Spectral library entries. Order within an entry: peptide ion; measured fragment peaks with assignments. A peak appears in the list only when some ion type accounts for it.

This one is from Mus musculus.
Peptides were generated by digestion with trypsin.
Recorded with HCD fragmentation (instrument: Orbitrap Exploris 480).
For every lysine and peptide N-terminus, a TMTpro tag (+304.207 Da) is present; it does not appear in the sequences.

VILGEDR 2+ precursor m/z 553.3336
112.088 10 imm(R-NH3)
158.093 17 y1-NH3
175.120 100 y1
273.120 12 y2-NH3
290.147 46 y2
305.215 14 tag ion
376.289 10 a1
404.284 33 b1
459.185 9 y4-NH3
476.212 8 y4
517.369 32 b2
572.271 7 y5-NH3
589.296 10 y5
630.453 8 b3
687.476 8 b4
702.380 13 y6
816.519 7 b5
Probability correct: 0.99

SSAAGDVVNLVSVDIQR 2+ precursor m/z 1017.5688
175.120 73 y1
305.215 48 tag ion
392.247 25 b1
416.263 100 y3
479.280 19 b2
550.318 21 b3
621.355 19 b4
717.392 25 y6
793.405 59 b6
816.461 15 y7
892.474 28 b7
991.542 18 b8
1043.589 17 y9
1105.587 23 b9
1142.657 16 y10
1241.725 68 y11
1413.775 20 y13
1484.813 20 y14
1642.880 15 y16
Probability correct: 0.99